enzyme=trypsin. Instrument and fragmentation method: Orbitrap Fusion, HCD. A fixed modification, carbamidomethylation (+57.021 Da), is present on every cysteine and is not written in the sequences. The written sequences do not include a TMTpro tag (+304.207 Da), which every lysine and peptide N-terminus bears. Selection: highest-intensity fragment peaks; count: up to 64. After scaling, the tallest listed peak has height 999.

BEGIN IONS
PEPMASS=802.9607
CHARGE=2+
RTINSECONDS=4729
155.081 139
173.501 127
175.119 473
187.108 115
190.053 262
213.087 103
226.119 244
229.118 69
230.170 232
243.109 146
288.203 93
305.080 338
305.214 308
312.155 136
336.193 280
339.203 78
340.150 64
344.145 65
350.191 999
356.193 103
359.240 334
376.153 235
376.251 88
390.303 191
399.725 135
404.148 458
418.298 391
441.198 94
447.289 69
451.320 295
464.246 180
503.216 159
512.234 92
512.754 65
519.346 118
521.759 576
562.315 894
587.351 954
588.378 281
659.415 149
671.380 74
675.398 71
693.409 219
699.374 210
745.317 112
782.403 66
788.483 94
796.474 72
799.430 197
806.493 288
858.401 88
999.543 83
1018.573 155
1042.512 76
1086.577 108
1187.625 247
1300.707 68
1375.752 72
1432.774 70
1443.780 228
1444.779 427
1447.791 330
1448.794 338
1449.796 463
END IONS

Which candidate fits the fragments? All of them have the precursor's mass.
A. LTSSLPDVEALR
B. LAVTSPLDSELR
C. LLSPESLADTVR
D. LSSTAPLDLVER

LTSSLPDVEALR, listed as A. Matching the b and y ions to the spectrum gives 13 for A, 4 for B, 3 for C and 4 for D.

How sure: 0.99
Identified fragments:
| m/z | ion |
|---|---|
| 175.119 | y1+ |
| 288.203 | y2+ |
| 359.240 | y3+ |
| 587.351 | y5+ |
| 799.430 | y7+ |
| 999.543 | y9+ |
| 1086.577 | y10+ |
| 1187.625 | y11+ |
| 418.298 | b1+ |
| 519.346 | b2+ |
| 693.409 | b4+ |
| 806.493 | b5+ |
| 1018.573 | b7+ |
| 782.403 | y7-NH3+ |
| 675.398 | b4-H2O+ |
| 788.483 | b5-H2O+ |
| 390.303 | a1+ |
| 312.155 | PDV internal |
| 344.145 | DVE internal |
| 441.198 | PDVE internal |
| 512.234 | PDVEA internal |
| 305.214 | intact tag |